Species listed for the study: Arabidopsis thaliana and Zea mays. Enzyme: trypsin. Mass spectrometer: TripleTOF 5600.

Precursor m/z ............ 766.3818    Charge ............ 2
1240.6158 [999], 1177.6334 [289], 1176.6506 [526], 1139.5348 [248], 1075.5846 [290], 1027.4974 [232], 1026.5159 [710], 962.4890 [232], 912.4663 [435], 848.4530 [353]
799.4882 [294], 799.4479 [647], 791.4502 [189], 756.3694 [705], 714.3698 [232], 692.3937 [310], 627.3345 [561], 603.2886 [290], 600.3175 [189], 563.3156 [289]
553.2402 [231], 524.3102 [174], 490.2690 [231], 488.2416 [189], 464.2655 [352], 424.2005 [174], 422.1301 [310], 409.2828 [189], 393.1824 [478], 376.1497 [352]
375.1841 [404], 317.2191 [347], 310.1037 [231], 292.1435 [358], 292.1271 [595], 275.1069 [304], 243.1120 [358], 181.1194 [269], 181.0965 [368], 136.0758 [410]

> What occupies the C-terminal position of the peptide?
Lysine, K.

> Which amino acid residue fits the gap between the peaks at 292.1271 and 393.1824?
The observed gap, 101.0553, agrees with the residue mass of threonine (T), 101.0477.

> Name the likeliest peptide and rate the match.
YQTLNGVEYM(+15.99)LGK
Certainty: confident

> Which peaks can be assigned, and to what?
imm. Y 136.0758 | b_2-NH3 275.1069 | b_2 292.1271 | y_3 317.2191 | b_3-H2O 375.1841 | b_3-NH3 376.1497 | b_3 393.1824 | internal-YM(+15.99)L 424.2005 | y_4 464.2655 | b_4-H2O 488.2416 | internal-EYM(+15.99)L 553.2402 | b_5-NH3 603.2886 | y_5 627.3345 | y_6 756.3694 | y_7-CH4SO 791.4502 | y_8-CH4SO 848.4530 | y_8 912.4663 | y_9 1026.5159 | y_10-CH4SO 1075.5846 | y_10 1139.5348 | y_11-CH4SO 1176.6506 | y_11 1240.6158

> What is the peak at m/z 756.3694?
At m/z 756.3694: y_6, corresponding to the last 6 residues (EYMLGK), charge 1+.

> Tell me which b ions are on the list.
b2 and b3.

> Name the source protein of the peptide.
Protein RETICULATA-RELATED 3 chloroplastic (LOC100276764, K7VP16, Zea mays), residues 259 to 271; number of other genes with the same peptide: 2.